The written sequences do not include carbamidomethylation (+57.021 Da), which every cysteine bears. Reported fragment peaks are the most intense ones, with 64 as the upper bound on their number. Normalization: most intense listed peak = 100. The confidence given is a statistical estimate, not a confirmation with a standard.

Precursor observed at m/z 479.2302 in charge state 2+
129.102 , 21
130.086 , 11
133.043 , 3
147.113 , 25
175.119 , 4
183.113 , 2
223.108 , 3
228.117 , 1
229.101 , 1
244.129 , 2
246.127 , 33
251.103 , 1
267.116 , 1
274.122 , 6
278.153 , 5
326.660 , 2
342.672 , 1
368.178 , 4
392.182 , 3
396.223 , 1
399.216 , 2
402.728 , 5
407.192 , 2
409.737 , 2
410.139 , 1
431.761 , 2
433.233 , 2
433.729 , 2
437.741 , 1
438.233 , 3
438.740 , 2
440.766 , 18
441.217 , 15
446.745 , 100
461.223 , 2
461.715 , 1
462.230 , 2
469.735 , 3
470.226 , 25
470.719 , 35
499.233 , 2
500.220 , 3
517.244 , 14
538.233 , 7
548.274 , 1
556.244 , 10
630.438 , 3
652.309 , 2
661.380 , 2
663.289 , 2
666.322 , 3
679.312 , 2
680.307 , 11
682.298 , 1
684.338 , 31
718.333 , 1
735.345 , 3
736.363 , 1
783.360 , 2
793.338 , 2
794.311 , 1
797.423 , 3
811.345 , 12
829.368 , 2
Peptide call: CIKDYMK (confidence 99%)
Mods: only the fixed ones; Formula: C41H68N10O12S2; Calculated monoisotopic mass: 956.4460 Da; Intensity explained: 60%; Backbone bonds with an ion: 6 of 6; Neutral mass: 956.446 Da
Peaks accounted for: y1 = 147.113; y2 = 278.153; y3 = 441.217; y4 = 556.244; y5 = 684.338; y5++ = 342.672; y6 = 797.423; y6++ = 399.216; b2 = 274.122; b4 = 517.244; b5 = 680.307; b6 = 811.345; y1-H2O = 129.102; y1-NH3 = 130.086; y4-H2O = 538.233; y5-H2O = 666.322; b4-H2O = 499.233; b4-NH3 = 500.220; b6-H2O = 793.338; a1 = 133.043; a2 = 246.127; a5 = 652.309; precursor-H2O++ = 470.226; precursor-NH3++ = 470.719; int KD = 244.129; int KDY = 407.192; int DYM = 410.139

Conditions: The sample: run type: standard. Spectra were acquired by HCD fragmentation. The peptides are synthetic standards.